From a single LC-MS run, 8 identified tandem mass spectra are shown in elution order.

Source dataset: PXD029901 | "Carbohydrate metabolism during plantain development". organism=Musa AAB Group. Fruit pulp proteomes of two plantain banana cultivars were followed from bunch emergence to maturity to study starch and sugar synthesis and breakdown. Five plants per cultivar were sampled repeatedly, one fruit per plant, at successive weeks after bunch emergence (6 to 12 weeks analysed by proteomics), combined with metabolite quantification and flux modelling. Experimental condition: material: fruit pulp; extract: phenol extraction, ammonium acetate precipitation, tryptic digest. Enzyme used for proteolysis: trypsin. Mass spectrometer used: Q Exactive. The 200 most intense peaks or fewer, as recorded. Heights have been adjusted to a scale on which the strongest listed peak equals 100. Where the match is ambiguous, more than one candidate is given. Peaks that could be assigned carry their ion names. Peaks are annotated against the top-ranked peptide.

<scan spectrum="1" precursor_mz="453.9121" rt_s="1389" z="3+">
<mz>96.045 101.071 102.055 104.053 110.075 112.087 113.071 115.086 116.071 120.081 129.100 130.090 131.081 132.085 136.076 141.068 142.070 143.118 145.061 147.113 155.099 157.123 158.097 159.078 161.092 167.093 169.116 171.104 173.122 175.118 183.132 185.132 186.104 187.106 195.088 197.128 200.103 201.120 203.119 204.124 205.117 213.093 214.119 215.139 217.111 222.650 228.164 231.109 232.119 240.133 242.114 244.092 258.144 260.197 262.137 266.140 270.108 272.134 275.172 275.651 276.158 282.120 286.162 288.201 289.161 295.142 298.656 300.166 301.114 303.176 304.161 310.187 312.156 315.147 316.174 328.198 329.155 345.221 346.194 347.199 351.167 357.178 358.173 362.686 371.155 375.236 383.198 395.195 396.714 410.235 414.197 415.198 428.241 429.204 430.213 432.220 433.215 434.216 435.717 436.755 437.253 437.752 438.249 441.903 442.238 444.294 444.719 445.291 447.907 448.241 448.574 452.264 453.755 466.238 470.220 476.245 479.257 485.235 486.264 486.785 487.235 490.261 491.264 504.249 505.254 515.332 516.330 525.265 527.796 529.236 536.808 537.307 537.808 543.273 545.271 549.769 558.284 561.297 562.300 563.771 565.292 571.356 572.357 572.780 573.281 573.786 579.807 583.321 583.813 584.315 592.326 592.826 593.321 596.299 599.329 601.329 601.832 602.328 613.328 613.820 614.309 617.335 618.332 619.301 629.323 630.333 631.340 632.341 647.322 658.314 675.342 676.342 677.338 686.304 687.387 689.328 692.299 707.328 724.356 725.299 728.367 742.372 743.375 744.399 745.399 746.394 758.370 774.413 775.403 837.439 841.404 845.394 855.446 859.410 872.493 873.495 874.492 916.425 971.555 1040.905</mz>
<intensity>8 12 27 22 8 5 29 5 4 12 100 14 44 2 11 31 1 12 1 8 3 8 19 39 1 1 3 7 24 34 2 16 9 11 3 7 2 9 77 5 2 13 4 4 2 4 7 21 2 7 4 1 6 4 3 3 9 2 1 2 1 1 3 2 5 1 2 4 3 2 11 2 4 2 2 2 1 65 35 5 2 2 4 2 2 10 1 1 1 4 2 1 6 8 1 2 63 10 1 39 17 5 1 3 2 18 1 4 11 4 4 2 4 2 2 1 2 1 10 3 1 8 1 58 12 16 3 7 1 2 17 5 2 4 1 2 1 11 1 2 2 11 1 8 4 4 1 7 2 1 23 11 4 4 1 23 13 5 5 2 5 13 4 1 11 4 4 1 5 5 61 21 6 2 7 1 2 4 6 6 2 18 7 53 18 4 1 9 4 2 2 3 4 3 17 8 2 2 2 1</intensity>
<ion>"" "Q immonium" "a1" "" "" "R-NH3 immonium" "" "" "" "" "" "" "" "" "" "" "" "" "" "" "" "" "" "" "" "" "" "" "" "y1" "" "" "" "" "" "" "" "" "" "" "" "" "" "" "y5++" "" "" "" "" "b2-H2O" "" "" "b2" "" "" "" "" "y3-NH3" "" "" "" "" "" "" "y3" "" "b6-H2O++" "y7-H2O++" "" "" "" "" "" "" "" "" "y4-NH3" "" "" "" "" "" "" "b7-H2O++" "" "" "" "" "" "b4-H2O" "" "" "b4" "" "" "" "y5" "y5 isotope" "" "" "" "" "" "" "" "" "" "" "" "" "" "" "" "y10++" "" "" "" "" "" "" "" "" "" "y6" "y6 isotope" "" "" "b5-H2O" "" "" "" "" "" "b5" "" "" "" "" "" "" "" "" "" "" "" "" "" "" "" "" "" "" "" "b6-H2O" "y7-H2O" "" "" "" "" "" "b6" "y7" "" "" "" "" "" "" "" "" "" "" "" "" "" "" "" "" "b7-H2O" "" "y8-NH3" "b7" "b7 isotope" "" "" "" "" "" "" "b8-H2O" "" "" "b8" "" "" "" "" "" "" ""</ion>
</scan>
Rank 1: EKGIDAQIASGGGR picked at isotope +1 90%
Explained intensity: 19%
Bonds covered: 9 of 13
Observed mass: 1358.714 Da (M+1 peak)
Residues whose order the peaks leave open: E1-K2, G3-I4, S10-G11

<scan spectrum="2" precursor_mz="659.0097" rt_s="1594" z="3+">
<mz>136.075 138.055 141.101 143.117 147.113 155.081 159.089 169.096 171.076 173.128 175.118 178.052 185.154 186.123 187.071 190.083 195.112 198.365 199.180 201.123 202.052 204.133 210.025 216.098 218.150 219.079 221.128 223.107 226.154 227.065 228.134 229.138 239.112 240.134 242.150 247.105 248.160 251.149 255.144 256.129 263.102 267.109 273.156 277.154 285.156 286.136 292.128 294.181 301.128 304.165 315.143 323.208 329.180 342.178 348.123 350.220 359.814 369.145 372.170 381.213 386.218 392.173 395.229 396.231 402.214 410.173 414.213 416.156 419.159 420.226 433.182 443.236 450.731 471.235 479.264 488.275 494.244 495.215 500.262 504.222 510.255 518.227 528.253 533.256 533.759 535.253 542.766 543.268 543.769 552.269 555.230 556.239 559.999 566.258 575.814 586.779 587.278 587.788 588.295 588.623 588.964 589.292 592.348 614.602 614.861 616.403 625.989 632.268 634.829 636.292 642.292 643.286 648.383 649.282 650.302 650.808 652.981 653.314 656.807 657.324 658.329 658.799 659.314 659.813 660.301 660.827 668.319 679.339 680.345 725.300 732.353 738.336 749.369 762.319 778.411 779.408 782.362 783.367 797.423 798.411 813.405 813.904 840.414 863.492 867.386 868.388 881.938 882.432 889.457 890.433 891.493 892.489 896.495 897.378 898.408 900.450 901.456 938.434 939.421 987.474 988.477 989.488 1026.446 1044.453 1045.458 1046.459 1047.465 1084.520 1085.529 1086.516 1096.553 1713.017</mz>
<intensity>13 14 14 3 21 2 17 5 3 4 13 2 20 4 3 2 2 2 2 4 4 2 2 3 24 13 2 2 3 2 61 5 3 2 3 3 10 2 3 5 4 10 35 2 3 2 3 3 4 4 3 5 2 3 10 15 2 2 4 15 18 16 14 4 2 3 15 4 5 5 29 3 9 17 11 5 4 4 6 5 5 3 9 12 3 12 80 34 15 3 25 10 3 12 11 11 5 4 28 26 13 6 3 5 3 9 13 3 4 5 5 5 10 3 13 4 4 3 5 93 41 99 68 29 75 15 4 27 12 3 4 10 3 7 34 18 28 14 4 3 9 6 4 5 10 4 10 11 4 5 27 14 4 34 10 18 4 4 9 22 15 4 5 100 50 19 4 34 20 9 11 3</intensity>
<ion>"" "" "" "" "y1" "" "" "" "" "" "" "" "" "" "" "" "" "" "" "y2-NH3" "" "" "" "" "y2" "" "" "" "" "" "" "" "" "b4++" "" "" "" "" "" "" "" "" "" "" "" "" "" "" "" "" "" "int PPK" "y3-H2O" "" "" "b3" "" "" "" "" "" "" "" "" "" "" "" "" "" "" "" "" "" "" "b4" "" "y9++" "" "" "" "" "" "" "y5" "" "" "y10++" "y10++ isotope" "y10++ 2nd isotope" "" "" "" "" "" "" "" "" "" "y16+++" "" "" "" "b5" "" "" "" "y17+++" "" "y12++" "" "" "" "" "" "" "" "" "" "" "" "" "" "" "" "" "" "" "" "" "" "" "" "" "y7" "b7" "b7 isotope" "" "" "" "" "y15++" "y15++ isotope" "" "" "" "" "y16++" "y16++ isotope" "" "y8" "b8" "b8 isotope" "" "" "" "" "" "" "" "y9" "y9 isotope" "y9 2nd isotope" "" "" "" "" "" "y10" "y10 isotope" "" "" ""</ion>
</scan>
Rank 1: VLHELDALPPKNN(+0.98)GEEAK 85%; else VLHELDALPPKN(+0.98)NGEEAK 15%
Too few site-determining ions to place the modification firmly.
Explained intensity: 24%
Bonds covered: 14 of 17
From protein: Glutamate decarboxylase (GSMUA_143830.1, A0A804IYA2)
Observed mass: 1974.007 Da
Residues whose order the peaks leave open: N12-N13, G14-E16

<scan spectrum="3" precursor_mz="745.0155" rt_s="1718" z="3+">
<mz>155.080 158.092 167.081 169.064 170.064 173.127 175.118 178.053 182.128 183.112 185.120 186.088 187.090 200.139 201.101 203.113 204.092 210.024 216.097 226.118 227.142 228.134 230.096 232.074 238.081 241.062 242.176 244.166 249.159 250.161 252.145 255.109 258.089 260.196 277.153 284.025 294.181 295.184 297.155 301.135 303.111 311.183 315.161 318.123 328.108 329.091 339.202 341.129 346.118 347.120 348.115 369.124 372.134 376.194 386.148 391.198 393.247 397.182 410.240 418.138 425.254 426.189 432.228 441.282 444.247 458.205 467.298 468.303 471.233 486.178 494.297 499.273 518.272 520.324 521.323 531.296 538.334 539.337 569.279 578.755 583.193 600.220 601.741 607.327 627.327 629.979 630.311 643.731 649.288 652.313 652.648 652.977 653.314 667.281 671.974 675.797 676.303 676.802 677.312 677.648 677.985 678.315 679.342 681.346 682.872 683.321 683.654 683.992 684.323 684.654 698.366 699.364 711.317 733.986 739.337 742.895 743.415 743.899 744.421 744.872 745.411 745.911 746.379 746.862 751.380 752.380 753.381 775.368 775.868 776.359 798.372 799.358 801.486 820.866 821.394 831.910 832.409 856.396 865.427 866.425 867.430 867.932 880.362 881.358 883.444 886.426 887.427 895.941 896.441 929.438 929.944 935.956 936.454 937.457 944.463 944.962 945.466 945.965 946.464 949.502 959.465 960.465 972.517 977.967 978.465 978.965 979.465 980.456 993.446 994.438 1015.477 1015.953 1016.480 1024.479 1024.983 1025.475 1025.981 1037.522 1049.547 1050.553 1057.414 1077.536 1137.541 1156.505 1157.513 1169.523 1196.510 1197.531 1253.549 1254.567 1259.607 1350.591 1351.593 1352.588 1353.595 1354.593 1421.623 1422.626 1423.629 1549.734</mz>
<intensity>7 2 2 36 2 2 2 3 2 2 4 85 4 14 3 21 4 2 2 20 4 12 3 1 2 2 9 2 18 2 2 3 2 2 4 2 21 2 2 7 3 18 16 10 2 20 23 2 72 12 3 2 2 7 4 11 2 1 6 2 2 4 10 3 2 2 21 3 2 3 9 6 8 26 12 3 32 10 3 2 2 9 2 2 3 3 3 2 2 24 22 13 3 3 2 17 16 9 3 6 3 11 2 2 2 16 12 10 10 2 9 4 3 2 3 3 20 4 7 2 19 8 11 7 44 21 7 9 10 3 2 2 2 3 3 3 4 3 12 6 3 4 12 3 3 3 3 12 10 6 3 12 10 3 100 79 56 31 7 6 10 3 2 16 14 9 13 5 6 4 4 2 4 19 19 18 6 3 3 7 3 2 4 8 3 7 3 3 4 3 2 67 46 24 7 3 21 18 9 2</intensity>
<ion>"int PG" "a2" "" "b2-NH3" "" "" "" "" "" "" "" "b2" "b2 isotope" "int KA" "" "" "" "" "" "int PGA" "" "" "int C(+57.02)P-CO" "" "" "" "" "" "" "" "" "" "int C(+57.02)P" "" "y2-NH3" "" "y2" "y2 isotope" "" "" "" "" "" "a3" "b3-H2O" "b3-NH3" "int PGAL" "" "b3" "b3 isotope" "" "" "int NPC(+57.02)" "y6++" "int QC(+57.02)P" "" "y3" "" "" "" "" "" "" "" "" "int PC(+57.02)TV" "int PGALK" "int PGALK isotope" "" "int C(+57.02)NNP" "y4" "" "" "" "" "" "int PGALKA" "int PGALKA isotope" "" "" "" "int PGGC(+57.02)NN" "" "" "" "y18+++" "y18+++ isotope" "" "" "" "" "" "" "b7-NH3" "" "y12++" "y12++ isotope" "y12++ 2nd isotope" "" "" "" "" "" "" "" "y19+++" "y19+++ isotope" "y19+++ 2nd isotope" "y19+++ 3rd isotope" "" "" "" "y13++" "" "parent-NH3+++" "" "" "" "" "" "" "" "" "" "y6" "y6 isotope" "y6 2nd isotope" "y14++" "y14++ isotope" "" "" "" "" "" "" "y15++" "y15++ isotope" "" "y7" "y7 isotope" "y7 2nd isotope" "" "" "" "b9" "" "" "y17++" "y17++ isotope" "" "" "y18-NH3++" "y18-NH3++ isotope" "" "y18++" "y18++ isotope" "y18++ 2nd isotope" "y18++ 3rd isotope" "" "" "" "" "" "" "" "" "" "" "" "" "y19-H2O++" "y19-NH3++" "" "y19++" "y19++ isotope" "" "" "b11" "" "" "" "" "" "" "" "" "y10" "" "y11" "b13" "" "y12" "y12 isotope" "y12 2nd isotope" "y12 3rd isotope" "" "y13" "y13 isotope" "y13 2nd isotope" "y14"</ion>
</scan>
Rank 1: GQC(+57.02)PGALKAPGGC(+57.02)NNPC(+57.02)TVFK 99%
Explained intensity: 64%
Bonds covered: 15 of 20
From protein: (wild Malaysian banana) hypothetical protein (GSMUA_179380.1, A0A804JN51)
Observed mass: 2232.025 Da
Residues whose order the peaks leave open: G1-Q2, G5-A6, G12-C13, P16-C17, F20-K21

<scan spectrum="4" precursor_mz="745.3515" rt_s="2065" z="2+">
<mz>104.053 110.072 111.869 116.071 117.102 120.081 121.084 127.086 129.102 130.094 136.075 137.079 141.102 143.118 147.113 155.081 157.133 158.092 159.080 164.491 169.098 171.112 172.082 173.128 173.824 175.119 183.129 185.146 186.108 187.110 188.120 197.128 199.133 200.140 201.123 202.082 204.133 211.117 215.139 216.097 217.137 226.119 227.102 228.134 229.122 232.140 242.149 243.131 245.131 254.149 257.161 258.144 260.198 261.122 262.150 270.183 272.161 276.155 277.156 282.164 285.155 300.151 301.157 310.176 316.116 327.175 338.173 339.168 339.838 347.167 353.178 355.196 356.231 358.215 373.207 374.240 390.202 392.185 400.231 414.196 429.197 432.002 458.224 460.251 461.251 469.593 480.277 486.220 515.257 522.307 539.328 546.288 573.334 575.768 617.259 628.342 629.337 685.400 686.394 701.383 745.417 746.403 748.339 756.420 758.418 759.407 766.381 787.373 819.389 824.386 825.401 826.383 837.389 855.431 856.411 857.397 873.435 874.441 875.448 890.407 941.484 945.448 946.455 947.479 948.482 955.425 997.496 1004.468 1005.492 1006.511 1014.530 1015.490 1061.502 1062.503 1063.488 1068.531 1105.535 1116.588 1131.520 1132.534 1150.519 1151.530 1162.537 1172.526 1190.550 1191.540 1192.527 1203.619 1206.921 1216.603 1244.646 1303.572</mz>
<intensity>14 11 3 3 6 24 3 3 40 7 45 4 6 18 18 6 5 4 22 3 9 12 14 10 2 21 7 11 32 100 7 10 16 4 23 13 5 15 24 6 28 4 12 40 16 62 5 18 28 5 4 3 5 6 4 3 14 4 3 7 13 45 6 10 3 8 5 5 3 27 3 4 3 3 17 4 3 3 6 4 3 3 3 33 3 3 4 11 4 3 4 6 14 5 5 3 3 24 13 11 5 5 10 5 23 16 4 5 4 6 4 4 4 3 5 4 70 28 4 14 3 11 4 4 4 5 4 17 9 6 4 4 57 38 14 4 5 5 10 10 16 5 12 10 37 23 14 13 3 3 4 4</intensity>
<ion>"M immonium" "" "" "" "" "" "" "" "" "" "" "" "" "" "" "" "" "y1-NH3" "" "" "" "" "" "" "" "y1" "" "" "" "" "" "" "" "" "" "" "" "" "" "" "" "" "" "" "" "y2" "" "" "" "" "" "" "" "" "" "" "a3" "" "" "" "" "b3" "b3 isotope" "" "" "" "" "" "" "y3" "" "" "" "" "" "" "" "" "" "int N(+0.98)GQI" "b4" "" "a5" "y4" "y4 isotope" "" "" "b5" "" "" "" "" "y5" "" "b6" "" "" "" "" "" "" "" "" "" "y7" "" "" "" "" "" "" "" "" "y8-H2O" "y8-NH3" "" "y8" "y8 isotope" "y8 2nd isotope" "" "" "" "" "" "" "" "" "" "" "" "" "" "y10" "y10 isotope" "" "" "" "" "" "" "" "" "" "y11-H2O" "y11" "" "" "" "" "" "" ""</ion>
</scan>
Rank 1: DAIEGMN(+0.98)GQILDGR 95%
Explained intensity: 31%
Bonds covered: 10 of 13
Observed mass: 1488.688 Da
Residues whose order the peaks leave open: D1-I3, G8-Q9

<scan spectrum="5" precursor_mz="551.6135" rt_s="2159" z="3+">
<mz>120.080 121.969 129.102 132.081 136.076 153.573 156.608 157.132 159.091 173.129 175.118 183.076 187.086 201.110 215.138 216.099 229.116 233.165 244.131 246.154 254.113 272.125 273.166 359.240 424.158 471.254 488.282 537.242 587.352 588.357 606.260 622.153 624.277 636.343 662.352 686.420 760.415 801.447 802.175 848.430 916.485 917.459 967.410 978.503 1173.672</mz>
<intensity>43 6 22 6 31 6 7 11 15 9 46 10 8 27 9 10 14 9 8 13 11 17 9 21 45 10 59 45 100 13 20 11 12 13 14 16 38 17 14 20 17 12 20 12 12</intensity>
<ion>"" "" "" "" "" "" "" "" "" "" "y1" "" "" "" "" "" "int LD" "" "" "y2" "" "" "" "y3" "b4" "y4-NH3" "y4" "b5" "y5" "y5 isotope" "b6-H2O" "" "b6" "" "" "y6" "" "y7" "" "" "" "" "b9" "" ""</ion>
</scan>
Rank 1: HN(+0.98)GNISLDDVVEIAR 85%; else HNGN(+0.98)ISLDDVVEIAR 10%
Too few site-determining ions to place the modification firmly.
Explained intensity: 51%
Bonds covered: 10 of 14
Observed mass: 1651.819 Da
Residues whose order the peaks leave open: H1-N4, L7-D8

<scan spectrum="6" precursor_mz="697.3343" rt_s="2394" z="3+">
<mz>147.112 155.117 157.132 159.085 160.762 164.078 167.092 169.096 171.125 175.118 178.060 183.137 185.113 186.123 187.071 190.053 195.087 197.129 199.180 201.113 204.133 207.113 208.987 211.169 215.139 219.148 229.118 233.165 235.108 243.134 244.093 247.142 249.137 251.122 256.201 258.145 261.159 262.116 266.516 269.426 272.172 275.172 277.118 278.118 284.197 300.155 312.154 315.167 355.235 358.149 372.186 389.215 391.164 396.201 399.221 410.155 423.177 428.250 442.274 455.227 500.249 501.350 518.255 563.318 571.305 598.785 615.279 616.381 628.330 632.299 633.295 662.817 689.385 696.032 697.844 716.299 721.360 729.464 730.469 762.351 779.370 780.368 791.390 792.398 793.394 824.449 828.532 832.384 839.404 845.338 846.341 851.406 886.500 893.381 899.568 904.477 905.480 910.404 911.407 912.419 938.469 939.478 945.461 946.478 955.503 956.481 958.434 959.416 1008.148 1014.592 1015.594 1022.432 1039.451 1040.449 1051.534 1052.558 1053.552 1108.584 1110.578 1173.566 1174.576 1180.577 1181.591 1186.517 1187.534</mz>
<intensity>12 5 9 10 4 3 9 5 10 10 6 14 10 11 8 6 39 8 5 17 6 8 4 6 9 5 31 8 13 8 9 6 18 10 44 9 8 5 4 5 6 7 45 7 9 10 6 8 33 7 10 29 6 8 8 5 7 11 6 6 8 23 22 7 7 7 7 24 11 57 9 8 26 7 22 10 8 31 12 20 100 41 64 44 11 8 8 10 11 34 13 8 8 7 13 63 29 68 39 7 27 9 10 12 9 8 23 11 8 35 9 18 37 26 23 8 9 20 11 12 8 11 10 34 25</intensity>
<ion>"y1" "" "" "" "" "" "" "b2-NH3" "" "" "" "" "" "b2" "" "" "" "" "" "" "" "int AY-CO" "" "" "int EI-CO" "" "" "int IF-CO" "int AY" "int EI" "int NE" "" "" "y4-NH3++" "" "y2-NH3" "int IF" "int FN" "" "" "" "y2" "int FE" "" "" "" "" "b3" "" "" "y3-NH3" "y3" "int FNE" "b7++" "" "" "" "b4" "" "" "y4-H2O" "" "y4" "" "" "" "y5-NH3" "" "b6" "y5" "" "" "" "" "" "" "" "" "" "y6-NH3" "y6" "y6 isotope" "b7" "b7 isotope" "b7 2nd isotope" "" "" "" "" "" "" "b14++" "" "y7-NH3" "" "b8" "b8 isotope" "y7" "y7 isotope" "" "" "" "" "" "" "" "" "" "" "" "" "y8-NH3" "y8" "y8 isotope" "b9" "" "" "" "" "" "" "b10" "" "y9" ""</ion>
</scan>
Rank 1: GKEIEAYIFEMFNENQK 99%
Explained intensity: 50%
Bonds covered: 14 of 16
Observed mass: 2088.981 Da
Residues whose order the peaks leave open: G1-K2, E5-A6

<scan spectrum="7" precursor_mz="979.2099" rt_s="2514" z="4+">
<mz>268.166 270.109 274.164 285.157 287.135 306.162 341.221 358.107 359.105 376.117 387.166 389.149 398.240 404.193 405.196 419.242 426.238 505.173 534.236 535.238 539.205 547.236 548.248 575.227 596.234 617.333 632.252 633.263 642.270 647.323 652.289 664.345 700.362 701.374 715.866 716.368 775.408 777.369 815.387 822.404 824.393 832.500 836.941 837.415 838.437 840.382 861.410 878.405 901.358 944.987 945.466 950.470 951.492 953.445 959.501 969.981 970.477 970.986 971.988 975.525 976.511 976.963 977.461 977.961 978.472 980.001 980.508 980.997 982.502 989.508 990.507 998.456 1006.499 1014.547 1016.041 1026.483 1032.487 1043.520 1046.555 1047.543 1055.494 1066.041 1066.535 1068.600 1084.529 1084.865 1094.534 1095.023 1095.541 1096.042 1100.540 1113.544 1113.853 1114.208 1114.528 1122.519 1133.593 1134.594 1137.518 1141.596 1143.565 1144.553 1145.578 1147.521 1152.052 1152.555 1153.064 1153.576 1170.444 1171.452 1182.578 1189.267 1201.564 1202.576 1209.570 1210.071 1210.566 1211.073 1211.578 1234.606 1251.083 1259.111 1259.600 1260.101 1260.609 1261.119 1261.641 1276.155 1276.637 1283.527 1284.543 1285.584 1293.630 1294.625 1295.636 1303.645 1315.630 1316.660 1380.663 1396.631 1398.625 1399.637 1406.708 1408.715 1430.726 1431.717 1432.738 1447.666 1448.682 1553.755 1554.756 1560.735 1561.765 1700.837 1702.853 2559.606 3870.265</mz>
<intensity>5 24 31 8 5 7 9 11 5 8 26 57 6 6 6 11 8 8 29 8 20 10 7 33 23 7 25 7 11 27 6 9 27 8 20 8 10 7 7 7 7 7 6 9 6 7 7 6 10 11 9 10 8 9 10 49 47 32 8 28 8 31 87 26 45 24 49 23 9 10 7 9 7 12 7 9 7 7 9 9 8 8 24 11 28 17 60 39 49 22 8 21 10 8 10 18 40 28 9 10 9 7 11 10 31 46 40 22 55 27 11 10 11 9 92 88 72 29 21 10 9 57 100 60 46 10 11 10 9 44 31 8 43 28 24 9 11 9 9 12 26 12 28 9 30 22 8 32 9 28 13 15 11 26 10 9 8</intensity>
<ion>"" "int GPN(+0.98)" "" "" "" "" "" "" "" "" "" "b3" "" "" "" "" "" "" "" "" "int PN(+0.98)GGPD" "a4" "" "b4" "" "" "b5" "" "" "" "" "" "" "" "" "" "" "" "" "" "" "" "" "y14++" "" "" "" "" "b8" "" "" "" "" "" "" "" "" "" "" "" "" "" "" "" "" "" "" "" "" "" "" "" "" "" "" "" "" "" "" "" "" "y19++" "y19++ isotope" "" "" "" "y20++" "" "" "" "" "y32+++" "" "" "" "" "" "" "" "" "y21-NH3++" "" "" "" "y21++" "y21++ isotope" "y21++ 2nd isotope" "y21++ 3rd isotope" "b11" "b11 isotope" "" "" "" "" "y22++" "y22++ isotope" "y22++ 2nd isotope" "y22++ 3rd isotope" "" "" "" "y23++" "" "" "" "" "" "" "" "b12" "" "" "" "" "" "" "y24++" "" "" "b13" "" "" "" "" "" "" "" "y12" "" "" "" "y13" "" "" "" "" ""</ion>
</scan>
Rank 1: C(+57.02)LDWGPN(+0.98)GGPDLIVDDGGDATLLIHEGVKAEEEYEK picked at isotope +1 90%
Explained intensity: 32%
Bonds covered: 14 of 35
Observed mass: 3912.810 Da (M+1 peak)
Residues whose order the peaks leave open: C1-D3, P6-G8, G9-D11, G18-L22, H25-K36

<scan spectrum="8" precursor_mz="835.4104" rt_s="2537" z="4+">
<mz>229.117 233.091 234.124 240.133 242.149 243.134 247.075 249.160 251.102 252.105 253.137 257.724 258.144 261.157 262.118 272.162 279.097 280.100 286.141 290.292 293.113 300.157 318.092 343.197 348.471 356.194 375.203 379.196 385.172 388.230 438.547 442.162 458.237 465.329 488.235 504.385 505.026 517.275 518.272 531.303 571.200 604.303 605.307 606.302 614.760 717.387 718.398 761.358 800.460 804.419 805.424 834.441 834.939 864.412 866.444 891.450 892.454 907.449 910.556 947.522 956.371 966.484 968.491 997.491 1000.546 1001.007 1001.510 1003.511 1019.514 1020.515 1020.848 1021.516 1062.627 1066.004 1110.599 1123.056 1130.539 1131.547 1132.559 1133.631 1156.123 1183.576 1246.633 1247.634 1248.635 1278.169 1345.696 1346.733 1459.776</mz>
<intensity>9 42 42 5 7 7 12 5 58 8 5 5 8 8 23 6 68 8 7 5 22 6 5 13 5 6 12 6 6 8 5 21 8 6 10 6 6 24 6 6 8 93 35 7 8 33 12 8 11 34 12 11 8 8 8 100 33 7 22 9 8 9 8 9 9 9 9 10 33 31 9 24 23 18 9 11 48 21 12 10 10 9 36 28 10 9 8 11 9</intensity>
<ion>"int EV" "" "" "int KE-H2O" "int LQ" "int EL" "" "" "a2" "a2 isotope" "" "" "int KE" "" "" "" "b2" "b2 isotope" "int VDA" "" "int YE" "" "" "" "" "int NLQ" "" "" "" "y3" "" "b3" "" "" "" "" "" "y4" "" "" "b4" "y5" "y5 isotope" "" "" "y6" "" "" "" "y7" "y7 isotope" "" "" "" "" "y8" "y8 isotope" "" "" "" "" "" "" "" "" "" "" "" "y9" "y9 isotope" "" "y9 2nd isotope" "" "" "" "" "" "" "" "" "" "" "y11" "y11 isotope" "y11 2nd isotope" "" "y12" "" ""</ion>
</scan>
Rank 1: YDYENVDAGAAKELMAHLVNLQSSLSEVNR picked at isotope +2 85%
Explained intensity: 54%
Bonds covered: 12 of 29
Observed mass: 3337.612 Da (M+2 peak)
Residues whose order the peaks leave open: Y1-D2, N5-L18, N20-L21, V28-R30